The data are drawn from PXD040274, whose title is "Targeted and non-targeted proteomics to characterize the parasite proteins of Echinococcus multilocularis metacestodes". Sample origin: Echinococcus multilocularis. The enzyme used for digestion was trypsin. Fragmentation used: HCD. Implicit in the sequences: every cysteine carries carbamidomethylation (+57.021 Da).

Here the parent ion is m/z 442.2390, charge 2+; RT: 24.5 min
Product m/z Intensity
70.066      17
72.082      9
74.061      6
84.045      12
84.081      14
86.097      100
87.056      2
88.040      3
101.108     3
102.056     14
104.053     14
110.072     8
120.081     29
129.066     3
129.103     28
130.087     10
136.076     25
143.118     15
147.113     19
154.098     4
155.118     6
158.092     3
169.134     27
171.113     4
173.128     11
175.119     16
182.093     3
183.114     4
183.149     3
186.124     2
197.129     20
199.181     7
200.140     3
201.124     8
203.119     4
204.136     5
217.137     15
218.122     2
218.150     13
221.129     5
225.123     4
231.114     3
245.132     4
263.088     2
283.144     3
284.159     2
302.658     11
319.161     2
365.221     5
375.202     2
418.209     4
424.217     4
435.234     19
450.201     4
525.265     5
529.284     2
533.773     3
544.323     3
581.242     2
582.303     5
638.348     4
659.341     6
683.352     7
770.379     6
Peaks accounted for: 175.119 = y1+ +R, 435.234 = y3+ +PY, 582.303 = y4+ +F, 683.352 = y5+ +T, 770.379 = y6+ +S, 201.124 = b2+ +LS, 158.092 = y1-NH3+, 418.209 = y3-NH3+, 283.144 = y4-NH3++, 183.114 = b2-H2O+, 284.159 = b3-H2O+, 173.128 = a2+, 70.066 = imm. P, 74.061 = imm. T, 86.097 = imm. L/I, 120.081 = imm. F, 136.076 = imm. Y
Peptide matches:
1. LSTFPYR, probability 99%
Monoisotopic mass: 882.4600 Da; Precursor error: +4.0 ppm; Cleavages seen: 5 of 6; Protein's organism: Echinococcus multilocularis; Precursor neutral mass: 882.463 Da; Residues whose order the peaks leave open: P5-Y6